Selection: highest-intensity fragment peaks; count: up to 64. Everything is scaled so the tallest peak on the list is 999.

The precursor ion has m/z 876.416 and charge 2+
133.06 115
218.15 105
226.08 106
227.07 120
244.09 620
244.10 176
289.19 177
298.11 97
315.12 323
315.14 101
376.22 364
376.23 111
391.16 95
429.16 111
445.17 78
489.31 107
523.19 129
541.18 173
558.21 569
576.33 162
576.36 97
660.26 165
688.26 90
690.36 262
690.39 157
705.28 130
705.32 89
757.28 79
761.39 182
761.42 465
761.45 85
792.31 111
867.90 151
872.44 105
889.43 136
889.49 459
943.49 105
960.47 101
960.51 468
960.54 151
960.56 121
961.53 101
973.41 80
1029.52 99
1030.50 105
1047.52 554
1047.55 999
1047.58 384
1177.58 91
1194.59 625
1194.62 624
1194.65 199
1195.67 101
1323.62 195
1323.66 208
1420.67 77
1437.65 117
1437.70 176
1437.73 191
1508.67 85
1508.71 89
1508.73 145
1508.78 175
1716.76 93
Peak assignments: y2 +AK (218.15) | y3 +A (289.19) | y4 +S (376.22) | y5 +L (489.31) | y6 +S (576.33) | y7 +N (690.39) | y8 +A (761.42) | y9 +Q (889.49) | y10 +A (960.51) | y11 +S (1047.55) | y12 +F (1194.62) | y13 +E (1323.66) | y14 +N (1437.70) | y15 +A (1508.73) | b2 +DQ (244.09) | b5 +ANE (558.21) | b6 +F (705.28) | b7 +S (792.31) | y9-17 (872.44) | y10-17 (943.49) | y11-18 (1029.52) | y11-17 (1030.50) | y12-17 (1177.58) | y14-17 (1420.67) | b2-18 (226.08) | b2-17 (227.07) | b3-17 (298.11) | b5-17 (541.18) | b6-17 (688.26) | b9-18 (973.41) | p-17^2 (867.90) | int NEF (391.16)
Call: DQANEFSAQANSLSAAK, 99%
Modifications: none | Calculated monoisotopic mass: 1750.8122 Da | Intensity explained: 58% | Observed mass: 1750.817 Da | Residues the ladder does not order: D1-Q2, A16-K17

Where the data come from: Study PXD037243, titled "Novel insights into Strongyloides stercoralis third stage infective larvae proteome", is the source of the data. Organism: Strongyloides stercoralis. Experimental condition: material: infective third-stage larvae (iL3); time: 3 days agar plate culture; extract: RapiGest SF in TEAB lysate, tryptic digest. Digested with trypsin. Spectrometer: TripleTOF 5600.